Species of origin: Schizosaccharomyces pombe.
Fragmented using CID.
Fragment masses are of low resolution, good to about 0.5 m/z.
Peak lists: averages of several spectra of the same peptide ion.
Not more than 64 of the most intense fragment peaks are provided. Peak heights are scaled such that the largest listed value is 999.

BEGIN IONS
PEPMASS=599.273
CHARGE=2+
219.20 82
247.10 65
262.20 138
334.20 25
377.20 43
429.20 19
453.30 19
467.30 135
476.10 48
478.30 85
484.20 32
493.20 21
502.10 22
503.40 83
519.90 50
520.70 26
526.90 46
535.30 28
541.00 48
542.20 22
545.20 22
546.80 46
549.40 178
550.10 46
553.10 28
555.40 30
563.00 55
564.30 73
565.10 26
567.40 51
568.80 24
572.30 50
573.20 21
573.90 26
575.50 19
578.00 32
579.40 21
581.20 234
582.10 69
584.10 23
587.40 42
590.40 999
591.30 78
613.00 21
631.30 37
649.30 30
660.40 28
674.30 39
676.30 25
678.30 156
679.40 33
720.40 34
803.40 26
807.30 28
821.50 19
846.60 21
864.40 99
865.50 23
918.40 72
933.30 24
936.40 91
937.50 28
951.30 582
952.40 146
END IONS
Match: VFSGEEATDSR
Assignment confidence: confident, 99%
Close rivals: none found
Mods: none | Monoisotopic mass: 1196.5309 Da | Share of listed intensity explained: 66% | Bond coverage: 8 of 10 | Taxon: Schizosaccharomyces pombe
Assignments:
590.40,parent-H2O 2+
951.30,y9
549.40,y5
678.30,y6
952.40,y9 isotope
262.20,y2
467.30,y9-H2O 2+
864.40,y8
936.40,b9
478.30,y4
219.20,a2
918.40,b9-H2O
247.10,b2
377.20,y3
631.30,b6-H2O
720.40,b7
679.40,y6 isotope
649.30,b6
937.50,b9 isotope
807.30,y7
803.40,b8-H2O
334.20,b3
933.30,y9-H2O
865.50,y8 isotope
821.50,b8